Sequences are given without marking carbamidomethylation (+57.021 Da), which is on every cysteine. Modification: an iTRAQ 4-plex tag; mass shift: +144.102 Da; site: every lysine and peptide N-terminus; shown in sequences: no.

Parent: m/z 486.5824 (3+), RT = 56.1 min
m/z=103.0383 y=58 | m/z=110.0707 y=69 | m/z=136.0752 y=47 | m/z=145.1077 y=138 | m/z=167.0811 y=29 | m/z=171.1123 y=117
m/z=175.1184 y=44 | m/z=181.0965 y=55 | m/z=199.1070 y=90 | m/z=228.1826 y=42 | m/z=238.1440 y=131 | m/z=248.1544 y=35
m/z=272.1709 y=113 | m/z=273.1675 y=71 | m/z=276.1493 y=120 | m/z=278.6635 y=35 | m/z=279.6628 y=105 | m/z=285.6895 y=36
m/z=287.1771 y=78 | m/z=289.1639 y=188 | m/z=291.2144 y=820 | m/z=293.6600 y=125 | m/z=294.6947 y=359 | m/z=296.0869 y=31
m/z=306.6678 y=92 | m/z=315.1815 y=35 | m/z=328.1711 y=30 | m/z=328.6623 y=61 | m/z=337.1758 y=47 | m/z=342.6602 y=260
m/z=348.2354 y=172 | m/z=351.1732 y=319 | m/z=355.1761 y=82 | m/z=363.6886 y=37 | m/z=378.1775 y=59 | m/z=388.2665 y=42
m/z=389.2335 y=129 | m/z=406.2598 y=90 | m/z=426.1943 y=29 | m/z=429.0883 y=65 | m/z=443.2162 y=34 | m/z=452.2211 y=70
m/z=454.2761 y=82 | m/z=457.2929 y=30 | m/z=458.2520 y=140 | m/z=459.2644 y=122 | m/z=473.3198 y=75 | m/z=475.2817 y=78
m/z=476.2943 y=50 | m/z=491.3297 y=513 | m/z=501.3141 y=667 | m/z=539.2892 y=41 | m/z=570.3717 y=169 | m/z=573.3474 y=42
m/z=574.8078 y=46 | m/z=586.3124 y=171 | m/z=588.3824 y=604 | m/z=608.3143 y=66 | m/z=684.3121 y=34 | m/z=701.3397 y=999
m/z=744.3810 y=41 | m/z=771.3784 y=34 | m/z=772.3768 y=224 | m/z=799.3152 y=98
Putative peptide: MLS(ph)QDAPTVK
How sure: 0.99
Modified residues: phosphorylation on S3
Calculated monoisotopic mass: 1456.7241 Da
Mass error: +0.9 ppm
Protein's organism: Homo sapiens
Measured neutral mass: 1456.725 Da
Peaks accounted for: {"cleaved tag": 145.1077, "internal PT-CO": 171.1123, "internal PT-H2O": 181.0965, "internal PT": 199.1070, "a1": 248.1544, "b1": 276.1493, "y4-H2O++": 285.6895, "y1": 291.2144, "y4++": 294.6947, "b2": 389.2335, "b3-H3PO4": 458.2520, "y3-H2O": 473.3198, "y3": 491.3297, "y4-H2O": 570.3717, "b4-H3PO4": 586.3124, "y4": 588.3824, "b5-H3PO4": 701.3397, "b6-H3PO4": 772.3768, "b5": 799.3152}

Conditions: In terms of species, the sample is from Homo sapiens. Experimental condition: strain: HCT116; material: cells; extract: IMAC phosphopeptide enrichment; itraq mix: metastatic clone (116, 117) and non-metastatic parent clone (114, 115). Enzyme: trypsin. Data were collected on LTQ Orbitrap Velos.